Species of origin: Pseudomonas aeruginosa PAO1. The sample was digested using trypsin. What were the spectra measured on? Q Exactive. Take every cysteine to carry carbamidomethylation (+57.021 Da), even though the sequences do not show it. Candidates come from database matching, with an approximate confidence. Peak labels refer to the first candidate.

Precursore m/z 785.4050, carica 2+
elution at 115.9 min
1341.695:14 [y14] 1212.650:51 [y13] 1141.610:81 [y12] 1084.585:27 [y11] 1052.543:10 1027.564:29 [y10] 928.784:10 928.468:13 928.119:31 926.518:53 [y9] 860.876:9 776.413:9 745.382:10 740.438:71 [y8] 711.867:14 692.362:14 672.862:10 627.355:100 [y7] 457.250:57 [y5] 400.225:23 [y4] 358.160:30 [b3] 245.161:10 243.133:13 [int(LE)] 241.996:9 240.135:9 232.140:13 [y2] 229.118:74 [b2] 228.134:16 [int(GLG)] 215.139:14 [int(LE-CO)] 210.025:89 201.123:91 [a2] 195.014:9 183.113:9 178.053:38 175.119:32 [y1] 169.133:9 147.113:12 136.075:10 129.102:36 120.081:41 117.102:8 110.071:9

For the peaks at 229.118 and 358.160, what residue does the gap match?
Subtraction gives 129.042, which matches the residue mass of glutamate (E) (129.043).

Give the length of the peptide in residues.
The peptide has 16 residues.

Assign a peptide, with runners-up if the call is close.
DLEAGGTWLGLGPAGR
Reliability: very strong, 99%